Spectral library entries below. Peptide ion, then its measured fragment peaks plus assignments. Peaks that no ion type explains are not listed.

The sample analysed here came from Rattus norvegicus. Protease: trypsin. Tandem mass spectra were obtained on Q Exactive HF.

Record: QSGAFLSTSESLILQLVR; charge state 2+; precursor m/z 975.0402
```text
120.081  30 "imm. F"
175.119  9 "y1"
216.098  10 "b2"
273.119  4 "b3"
276.134  5 "int. GAF"
326.146  6 "b4-H2O"
327.130  19 "b4-NH3"
344.156  11 "b4"
363.166  6 "int. SGAF"
387.272  5 "y3"
473.215  4 "b5-H2O"
474.199  18 "b5-NH3"
491.225  6 "b5"
515.330  8 "y4"
586.299  4 "b6-H2O"
587.283  7 "b6-NH3"
628.415  14 "y5"
741.499  10 "y6"
854.583  6 "y7"
941.615  18 "y8"
1070.658  15 "y9"
1157.690  33 "y10"
1258.738  39 "y11"
1327.762  5 "y12-H2O"
1345.770  100 "y12"
1458.854  44 "y13"
1605.923  23 "y14"
1676.959  4 "y15"
1733.983  6 "y16"
```
Estimated confidence: almost certain

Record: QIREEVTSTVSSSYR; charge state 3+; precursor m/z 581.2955
```text
136.076  6 "imm. Y"
158.092  4 "y1-NH3"
173.128  8 "int. VT-CO"
175.119  19 "y1"
201.124  4 "int. VT"
224.139  5 "b2-H2O"
319.666  9 "b5-H2O(2+)"
321.156  6 "y2-NH3"
369.202  3 "b6-H2O(2+)"
419.725  5 "b7-H2O(2+)"
420.216  6 "b7-NH3(2+)"
425.214  5 "y3"
510.267  4 "b4-NH3"
512.246  23 "y4"
599.278  100 "y5"
628.343  7 "a5"
638.326  3 "b5-H2O"
639.310  14 "b5-NH3"
656.337  44 "b5"
698.347  36 "y6"
727.412  7 "a6"
737.397  4 "b6-H2O"
738.377  7 "b6-NH3"
755.406  31 "b6"
781.379  4 "y7-H2O"
799.394  16 "y7"
828.457  5 "a7"
838.443  8 "b7-H2O"
856.452  13 "b7"
886.427  21 "y8"
915.489  5 "a8"
925.474  16 "b8-H2O"
943.489  6 "b8"
987.472  9 "y9"
1016.538  10 "a9"
1026.520  22 "b9-H2O"
1044.532  7 "b9"
```
Estimated confidence: almost certain

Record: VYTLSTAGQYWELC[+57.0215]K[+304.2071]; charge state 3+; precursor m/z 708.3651
```text
136.076  58 "imm. Y"
159.092  51 "imm. W"
186.087  5 "int. GQ"
187.144  5 "int. TL-CO"
197.129  4 "int. TL-H2O"
215.139  7 "int. TL"
235.144  23 "a2"
247.108  4 "int. YT-H2O"
257.124  4 "int. AGQ"
263.139  15 "b2"
265.119  4 "int. YT"
305.215  12 "cleaved tag"
316.129  8 "int. WE"
322.155  4 "int. YW-CO"
346.176  12 "b3-H2O"
350.150  7 "int. YW"
362.723  4 "y3(2+)"
364.187  12 "b3"
451.320  63 "y1"
459.261  4 "b4-H2O"
479.193  4 "int. YWE"
594.326  4 "y2-NH3"
611.351  100 "y2"
718.378  5 "b7-H2O"
724.436  46 "y3"
835.466  9 "y4-H2O"
853.477  28 "y4"
903.456  6 "b9-H2O"
921.472  5 "b9"
1039.558  14 "y5"
1066.523  5 "b10-H2O"
1084.534  6 "b10"
1387.693  4 "y8"
```
Estimated confidence: almost certain

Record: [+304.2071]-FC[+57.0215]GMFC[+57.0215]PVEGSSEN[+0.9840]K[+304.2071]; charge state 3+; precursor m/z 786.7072
```text
120.081  39 "imm. F"
169.134  36 "int. PV-CO"
197.129  16 "int. PV"
199.072  2 "int. SE-H2O"
217.082  2 "int. SE"
229.118  2 "int. VE"
258.091  2 "int. C[+57.0215]P"
305.215  8 "cleaved tag"
308.107  3 "int. FC[+57.0215]"
326.171  14 "int. PVE"
357.159  9 "int. C[+57.0215]PV"
383.193  4 "int. PVEG"
424.288  2 "a1"
451.320  33 "y1"
452.283  10 "b1"
486.202  3 "int. C[+57.0215]PVE"
566.347  33 "y2"
612.314  8 "b2"
669.336  47 "b3"
677.379  3 "y3-H2O"
695.390  19 "y3"
764.410  2 "y4-H2O"
772.381  19 "a4"
782.422  24 "y4"
800.376  100 "b4"
851.442  2 "y5-H2O"
869.454  14 "y5"
908.465  5 "y6-H2O"
919.449  15 "a5"
926.476  42 "y6"
947.444  74 "b5"
1037.508  10 "y7-H2O"
1055.519  25 "y7"
1079.480  30 "a6"
1107.475  72 "b6"
1154.587  4 "y8"
1233.630  4 "y9-H2O"
1251.640  21 "y9"
1275.599  3 "a8"
1303.596  5 "b8"
```
Estimated confidence: almost certain